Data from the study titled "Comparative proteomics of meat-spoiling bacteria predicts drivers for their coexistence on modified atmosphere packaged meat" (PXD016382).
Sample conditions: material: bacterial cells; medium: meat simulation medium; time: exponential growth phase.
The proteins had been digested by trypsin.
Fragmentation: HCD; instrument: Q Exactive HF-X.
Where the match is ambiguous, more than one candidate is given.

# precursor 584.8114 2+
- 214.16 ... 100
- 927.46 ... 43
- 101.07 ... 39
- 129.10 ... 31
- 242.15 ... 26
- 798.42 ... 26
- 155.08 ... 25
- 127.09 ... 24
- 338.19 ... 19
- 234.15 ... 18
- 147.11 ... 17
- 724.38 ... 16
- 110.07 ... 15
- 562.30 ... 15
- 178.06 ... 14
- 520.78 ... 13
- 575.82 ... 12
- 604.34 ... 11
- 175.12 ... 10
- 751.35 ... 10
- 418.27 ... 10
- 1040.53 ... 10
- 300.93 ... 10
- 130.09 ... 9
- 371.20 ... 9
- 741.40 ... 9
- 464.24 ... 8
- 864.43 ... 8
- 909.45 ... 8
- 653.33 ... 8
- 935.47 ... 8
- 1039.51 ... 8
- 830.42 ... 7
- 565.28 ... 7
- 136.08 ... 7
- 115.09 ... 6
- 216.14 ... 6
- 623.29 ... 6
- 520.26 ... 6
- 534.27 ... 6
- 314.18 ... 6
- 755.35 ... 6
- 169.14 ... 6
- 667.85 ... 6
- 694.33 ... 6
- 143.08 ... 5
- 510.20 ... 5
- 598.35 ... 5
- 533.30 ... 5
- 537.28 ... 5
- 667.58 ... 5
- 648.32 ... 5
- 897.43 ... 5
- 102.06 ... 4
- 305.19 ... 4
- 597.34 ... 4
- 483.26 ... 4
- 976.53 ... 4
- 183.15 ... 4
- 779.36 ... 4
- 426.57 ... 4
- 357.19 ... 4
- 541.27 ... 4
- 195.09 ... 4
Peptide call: [Carbamidomethyl]-ALEGHADLASK
Probability: 75%
Neutral mass: 1167.608 Da
Marked peaks:
101.07: a1
102.06: imm E
110.07: imm H
129.10: y1-H2O
130.09: y1-NH3
147.11: y1
195.09: internal-GH
214.16: a2
216.14: y2-H2O
234.15: y2
242.15: b2
305.19: y3
371.20: y7^2
418.27: y4
464.24: y9^2
520.78: y10^2
533.30: y5
537.28: a5
565.28: b5
604.34: y6
724.38: y7-NH3
741.40: y7
751.35: b7
798.42: y8
864.43: b8
909.45: y9-H2O
927.46: y9
935.47: b9
1040.53: y10